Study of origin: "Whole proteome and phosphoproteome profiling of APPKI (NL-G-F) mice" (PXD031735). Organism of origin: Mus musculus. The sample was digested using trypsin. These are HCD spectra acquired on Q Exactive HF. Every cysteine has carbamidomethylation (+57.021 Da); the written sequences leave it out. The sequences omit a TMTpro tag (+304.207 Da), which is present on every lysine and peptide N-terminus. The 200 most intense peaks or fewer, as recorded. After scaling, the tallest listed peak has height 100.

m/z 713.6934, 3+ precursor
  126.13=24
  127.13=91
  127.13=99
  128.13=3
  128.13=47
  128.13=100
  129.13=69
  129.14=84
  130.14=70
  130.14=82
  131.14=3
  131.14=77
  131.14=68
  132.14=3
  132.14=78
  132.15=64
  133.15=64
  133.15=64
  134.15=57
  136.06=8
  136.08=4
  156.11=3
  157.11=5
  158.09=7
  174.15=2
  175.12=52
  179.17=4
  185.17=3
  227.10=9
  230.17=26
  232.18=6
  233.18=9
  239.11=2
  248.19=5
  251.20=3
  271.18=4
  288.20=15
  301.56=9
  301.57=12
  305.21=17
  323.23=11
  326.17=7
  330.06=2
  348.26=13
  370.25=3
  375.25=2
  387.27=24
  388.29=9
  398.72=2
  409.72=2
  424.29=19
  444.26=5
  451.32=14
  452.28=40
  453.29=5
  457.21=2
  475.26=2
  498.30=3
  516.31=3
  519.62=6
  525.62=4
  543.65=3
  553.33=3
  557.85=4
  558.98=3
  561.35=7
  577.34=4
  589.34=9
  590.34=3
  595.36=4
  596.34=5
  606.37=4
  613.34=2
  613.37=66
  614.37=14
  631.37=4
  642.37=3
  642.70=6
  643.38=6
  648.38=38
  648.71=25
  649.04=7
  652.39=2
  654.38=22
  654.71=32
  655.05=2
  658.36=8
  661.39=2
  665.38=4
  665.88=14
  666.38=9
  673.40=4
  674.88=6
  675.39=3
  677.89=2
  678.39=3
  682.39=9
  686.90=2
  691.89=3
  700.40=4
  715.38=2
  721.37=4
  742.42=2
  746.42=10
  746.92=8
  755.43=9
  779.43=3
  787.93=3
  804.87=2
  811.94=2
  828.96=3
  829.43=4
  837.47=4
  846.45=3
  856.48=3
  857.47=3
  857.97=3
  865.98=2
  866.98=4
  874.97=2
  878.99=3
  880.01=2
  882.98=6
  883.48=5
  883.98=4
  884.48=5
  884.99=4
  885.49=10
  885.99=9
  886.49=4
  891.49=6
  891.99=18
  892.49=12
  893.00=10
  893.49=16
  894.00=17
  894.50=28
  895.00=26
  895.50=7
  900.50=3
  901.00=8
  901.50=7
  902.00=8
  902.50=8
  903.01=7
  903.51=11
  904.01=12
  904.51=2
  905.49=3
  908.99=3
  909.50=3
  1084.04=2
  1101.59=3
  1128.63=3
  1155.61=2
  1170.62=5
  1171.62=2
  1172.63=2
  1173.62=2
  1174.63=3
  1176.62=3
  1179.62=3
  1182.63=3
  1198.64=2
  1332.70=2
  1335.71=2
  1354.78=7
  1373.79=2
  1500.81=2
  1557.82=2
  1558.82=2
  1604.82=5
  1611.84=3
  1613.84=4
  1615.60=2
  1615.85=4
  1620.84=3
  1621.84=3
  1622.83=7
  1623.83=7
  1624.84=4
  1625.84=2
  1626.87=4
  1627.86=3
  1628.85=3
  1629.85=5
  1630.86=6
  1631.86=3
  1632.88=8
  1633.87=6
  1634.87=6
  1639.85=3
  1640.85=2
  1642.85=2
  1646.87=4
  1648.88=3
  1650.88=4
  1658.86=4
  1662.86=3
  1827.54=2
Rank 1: FHS[Phospho]GNKS[Phospho]PEVLR 0.99
PTMs: phosphorylation on S3 and phosphorylation on S7 | Chemical formula: C76[13C]14H147N21[15N]4O30P2 | Theoretical neutral mass: 2138.0572 Da | Intensity explained: 62% | Bonds covered: 7 of 11 | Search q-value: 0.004 | From protein: Chloride channel CLIC-like protein 1 (Clcc1, Q99LI2) | Residues: 427-438 | Observed mass: 2138.058 Da | Residues whose order the peaks leave open: S3-S7
Marked peaks: 128.13 -> tag reporter, 127.13 -> tag reporter, 127.13 -> tag reporter, 129.14 -> tag reporter, 130.14 -> tag reporter, 132.14 -> tag reporter, 131.14 -> tag reporter, 130.14 -> tag reporter, 129.13 -> tag reporter, 131.14 -> tag reporter, 613.37 -> y5, 132.15 -> tag reporter, 133.15 -> tag reporter, 133.15 -> tag reporter, 134.15 -> tag reporter, 175.12 -> y1, 128.13 -> tag reporter, 452.28 -> b1, 126.13 -> tag reporter, 387.27 -> y3, 424.29 -> a1, 305.21 -> cleaved tag, 288.20 -> y2, 614.37 -> y5 iso1, 589.34 -> b2, 682.39 -> y6-H3PO4, 658.36 -> b3-H3PO4, 158.09 -> y1-NH3, 326.17 -> internal PEV, 561.35 -> a2, 643.38 -> y9-H3PO4++, 596.34 -> y5-NH3, 453.29 -> b1 iso1, 157.11 -> y1-H2O, 631.37 -> b6-H3PO4++, 595.36 -> y5-H2O, 557.85 -> y7-H3PO4++, 271.18 -> y2-NH3, 829.43 -> b5-H3PO4, 590.34 -> b2 iso1, 131.14 -> tag reporter, 516.31 -> y4, 132.14 -> tag reporter, 370.25 -> y3-NH3, 498.30 -> y4-H2O, 128.13 -> tag reporter, 715.38 -> b4-H3PO4